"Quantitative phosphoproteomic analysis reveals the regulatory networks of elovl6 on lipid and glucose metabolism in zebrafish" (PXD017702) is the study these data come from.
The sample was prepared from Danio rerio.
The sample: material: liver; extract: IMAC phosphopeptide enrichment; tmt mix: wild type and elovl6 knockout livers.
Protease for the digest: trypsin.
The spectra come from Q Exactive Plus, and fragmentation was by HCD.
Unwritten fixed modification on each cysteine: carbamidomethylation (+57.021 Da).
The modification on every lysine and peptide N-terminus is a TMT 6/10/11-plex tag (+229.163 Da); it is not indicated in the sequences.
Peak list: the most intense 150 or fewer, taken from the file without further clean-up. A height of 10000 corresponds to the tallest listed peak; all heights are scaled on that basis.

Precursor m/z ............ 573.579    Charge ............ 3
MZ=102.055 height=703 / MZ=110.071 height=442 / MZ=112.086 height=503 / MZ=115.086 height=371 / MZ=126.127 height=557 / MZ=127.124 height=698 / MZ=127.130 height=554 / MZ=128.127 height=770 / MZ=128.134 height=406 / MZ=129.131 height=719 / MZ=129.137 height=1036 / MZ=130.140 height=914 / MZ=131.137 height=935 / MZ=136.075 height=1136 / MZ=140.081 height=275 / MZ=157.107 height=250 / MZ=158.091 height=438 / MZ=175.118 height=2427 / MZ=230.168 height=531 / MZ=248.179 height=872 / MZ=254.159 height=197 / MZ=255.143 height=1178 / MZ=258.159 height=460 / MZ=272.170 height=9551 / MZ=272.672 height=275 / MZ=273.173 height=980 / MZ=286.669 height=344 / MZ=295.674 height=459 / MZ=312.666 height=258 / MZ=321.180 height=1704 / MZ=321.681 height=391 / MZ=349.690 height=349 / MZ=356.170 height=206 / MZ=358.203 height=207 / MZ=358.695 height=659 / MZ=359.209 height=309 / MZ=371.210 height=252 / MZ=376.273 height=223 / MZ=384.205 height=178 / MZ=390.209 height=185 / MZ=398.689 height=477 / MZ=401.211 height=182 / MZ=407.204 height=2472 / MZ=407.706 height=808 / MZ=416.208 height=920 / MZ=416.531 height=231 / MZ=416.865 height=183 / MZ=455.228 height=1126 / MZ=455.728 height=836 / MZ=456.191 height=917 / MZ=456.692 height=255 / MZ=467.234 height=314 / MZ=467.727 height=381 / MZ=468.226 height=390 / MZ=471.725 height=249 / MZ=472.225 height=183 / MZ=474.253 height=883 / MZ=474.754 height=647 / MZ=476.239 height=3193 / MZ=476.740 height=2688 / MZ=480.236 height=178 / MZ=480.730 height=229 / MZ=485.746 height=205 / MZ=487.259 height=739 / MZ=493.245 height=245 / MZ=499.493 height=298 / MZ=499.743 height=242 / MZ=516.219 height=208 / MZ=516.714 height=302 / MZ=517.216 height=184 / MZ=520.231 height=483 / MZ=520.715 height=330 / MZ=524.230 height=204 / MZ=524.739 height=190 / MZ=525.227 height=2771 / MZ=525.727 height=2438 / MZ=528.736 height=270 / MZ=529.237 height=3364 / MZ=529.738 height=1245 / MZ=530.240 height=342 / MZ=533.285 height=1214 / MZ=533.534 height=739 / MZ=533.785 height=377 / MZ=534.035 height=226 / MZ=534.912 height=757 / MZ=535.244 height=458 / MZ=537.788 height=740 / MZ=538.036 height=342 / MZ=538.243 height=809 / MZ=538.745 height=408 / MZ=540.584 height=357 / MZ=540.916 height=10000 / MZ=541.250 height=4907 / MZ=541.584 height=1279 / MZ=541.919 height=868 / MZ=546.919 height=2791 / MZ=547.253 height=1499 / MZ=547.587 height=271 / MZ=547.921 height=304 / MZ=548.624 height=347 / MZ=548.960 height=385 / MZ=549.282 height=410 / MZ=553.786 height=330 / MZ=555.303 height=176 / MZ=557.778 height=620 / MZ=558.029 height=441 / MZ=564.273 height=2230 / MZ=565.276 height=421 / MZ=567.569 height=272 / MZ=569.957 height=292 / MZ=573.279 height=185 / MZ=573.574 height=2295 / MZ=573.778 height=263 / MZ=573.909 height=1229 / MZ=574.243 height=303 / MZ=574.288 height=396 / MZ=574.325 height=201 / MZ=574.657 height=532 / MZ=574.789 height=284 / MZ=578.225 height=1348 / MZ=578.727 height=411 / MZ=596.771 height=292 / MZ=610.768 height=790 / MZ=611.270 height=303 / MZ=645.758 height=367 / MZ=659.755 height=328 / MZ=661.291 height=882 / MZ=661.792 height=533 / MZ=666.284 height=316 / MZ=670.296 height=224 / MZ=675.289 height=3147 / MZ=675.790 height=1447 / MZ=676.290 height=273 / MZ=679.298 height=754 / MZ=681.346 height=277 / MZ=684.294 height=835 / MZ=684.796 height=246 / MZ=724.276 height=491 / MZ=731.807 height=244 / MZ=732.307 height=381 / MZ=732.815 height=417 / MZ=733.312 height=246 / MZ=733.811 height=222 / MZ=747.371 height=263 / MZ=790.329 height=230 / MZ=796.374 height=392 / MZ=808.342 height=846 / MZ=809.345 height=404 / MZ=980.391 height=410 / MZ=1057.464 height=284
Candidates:
1. ERGS[Phospho]GDEDYEPR (very high)
Modifications: phosphorylation on S4
Elemental formula: C64[13C]4H105N19[15N]O30P
Matched intensity: 61%
From protein: Golgi phosphoprotein 3 (golph3a, Q503S3)
Protein positions: 28-39
Species: Danio rerio
Measured neutral mass: 1717.715 Da
Labelled peaks: imm E at 102.055 | imm R-NH3 at 112.086 | reporter at 126.127 | reporter at 127.124 | reporter at 127.130 | reporter at 128.127 | reporter at 128.134 | reporter at 129.131 | reporter at 129.137 | reporter at 130.140 | reporter at 131.137 | imm Y at 136.075 | y1-H2O at 157.107 | y1-NH3 at 158.091 | y1 at 175.118 | whole tag at 230.168 | y2-H2O at 254.159 | y2-NH3 at 255.143 | b2²⁺ at 258.159 | y2 at 272.170 | y2 iso1 at 273.173 | b3²⁺ at 286.669 | b4-H3PO4²⁺ at 321.180 | b4-H3PO4²⁺ iso1 at 321.681 | b5-H3PO4²⁺ at 349.690 | b1 at 359.209 | y3 at 401.211 | b6-H3PO4²⁺ at 407.204 | b6-H3PO4²⁺ iso1 at 407.706 | b6²⁺ at 456.191 | b6²⁺ iso1 at 456.692 | b7-H3PO4²⁺ at 471.725 | b7-H3PO4²⁺ iso1 at 472.225 | b7²⁺ at 520.715 | b8-H3PO4²⁺ at 529.237 | b8-H3PO4²⁺ iso1 at 529.738 | b8-H3PO4²⁺ iso2 at 530.240 | precursor-H3PO4³⁺ at 540.916 | precursor-H3PO4³⁺ iso1 at 541.250 | precursor-H3PO4³⁺ iso2 at 541.584 | precursor-H3PO4³⁺ iso3 at 541.919 | b3-NH3 at 555.303 | y4 at 564.273 | y4 iso1 at 565.276 | precursor-H2O³⁺ at 567.569 | precursor³⁺ at 573.574 | precursor³⁺ iso1 at 573.909 | precursor³⁺ iso2 at 574.243 | b8²⁺ at 578.225 | b8²⁺ iso1 at 578.727 | b9-H3PO4²⁺ at 610.768 | b9-H3PO4²⁺ iso1 at 611.270 | b9²⁺ at 659.755 | y5-H2O at 661.291 | b10-H3PO4²⁺ at 675.289 | b10-H3PO4²⁺ iso1 at 675.790 | b10-H3PO4²⁺ iso2 at 676.290 | y5 at 679.298 | b10²⁺ at 724.276 | y6-H2O at 790.329 | y6 at 808.342 | y6 iso1 at 809.345 | y8 at 980.391 | b8-H3PO4 at 1057.464